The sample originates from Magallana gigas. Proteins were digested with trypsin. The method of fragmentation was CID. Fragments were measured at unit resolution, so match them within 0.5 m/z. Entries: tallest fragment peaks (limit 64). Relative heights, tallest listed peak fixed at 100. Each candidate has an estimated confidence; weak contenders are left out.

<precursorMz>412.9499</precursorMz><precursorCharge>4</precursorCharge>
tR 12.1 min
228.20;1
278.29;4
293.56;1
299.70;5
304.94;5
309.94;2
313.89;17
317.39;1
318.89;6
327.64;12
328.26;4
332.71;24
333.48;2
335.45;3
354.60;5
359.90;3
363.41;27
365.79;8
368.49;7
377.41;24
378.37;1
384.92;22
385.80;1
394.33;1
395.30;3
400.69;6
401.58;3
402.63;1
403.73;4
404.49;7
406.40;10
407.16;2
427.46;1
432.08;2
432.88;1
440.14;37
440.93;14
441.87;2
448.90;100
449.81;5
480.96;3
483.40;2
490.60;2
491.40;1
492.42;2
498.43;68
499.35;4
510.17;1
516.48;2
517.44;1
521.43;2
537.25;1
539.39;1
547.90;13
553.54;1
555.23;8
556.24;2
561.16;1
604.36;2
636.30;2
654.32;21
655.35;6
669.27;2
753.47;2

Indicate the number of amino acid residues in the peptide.
The peptide is 14 residues long.

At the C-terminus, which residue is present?
Residue: arginine (R).

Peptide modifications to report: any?
No, none.

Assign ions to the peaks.
y6 2+ 384.92, y7 2+ +Q 448.90, y8 2+ +V 498.43, y8 3+ 332.71, y9 3+ +V 365.79, b6 654.32, b6 2+ 327.64, b7 2+ +V 377.41, y9 2+ or b10 2+ 547.90, b6 isotope 655.35

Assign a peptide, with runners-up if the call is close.
SNHSEVVQVNEHNR (99%)

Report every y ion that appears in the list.
y6, y7, y8 and y9.